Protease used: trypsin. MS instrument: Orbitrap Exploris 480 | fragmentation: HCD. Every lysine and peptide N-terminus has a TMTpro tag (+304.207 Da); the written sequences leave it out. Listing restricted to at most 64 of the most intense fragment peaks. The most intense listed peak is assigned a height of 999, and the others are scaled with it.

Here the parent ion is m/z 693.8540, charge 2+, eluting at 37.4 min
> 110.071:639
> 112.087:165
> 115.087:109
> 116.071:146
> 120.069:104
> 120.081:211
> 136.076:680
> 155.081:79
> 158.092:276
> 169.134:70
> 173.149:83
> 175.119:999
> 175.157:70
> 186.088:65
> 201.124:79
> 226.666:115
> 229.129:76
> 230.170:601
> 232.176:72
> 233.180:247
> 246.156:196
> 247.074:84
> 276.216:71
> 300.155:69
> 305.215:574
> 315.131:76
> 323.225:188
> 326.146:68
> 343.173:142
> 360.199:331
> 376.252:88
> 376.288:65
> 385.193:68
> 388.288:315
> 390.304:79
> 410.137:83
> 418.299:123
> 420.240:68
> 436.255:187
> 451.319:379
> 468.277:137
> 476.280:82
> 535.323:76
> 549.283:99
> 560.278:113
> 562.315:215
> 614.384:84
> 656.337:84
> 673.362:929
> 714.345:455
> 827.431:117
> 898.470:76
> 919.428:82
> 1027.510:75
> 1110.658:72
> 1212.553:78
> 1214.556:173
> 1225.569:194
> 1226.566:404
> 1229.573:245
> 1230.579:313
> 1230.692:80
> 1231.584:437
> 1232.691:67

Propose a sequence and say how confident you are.
- YMDLAENAR - high, 99%

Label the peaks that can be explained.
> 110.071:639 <none>
> 112.087:165 <immonium R-NH3>
> 115.087:109 <none>
> 116.071:146 <none>
> 120.069:104 <none>
> 120.081:211 <none>
> 136.076:680 <immonium Y>
> 155.081:79 <none>
> 158.092:276 <y1-NH3>
> 169.134:70 <none>
> 173.149:83 <none>
> 175.119:999 <y1>
> 175.157:70 <none>
> 186.088:65 <none>
> 201.124:79 <none>
> 226.666:115 <none>
> 229.129:76 <y2-NH3>
> 230.170:601 <none>
> 232.176:72 <none>
> 233.180:247 <none>
> 246.156:196 <y2>
> 247.074:84 <none>
> 276.216:71 <none>
> 300.155:69 <int. DLA>
> 305.215:574 <whole tag>
> 315.131:76 <int. AEN>
> 323.225:188 <none>
> 326.146:68 <none>
> 343.173:142 <y3-NH3>
> 360.199:331 <y3>
> 376.252:88 <none>
> 376.288:65 <none>
> 385.193:68 <none>
> 388.288:315 <none>
> 390.304:79 <none>
> 410.137:83 <none>
> 418.299:123 <none>
> 420.240:68 <none>
> 436.255:187 <none>
> 451.319:379 <none>
> 468.277:137 <b1>
> 476.280:82 <none>
> 535.323:76 <none>
> 549.283:99 <none>
> 560.278:113 <y5>
> 562.315:215 <none>
> 614.384:84 <none>
> 656.337:84 <y6-NH3>
> 673.362:929 <y6>
> 714.345:455 <b3>
> 827.431:117 <b4>
> 898.470:76 <b5>
> 919.428:82 <y8>
> 1027.510:75 <b6>
> 1110.658:72 <none>
> 1212.553:78 <none>
> 1214.556:173 <none>
> 1225.569:194 <none>
> 1226.566:404 <none>
> 1229.573:245 <none>
> 1230.579:313 <none>
> 1230.692:80 <none>
> 1231.584:437 <none>
> 1232.691:67 <none>

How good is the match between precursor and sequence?
theoretical_mz=693.8540; error=0.0 ppm.

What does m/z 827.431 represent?
The peak at m/z 827.431 is assigned to b4, which represents the first 4 residues (YMDL), charge 1+.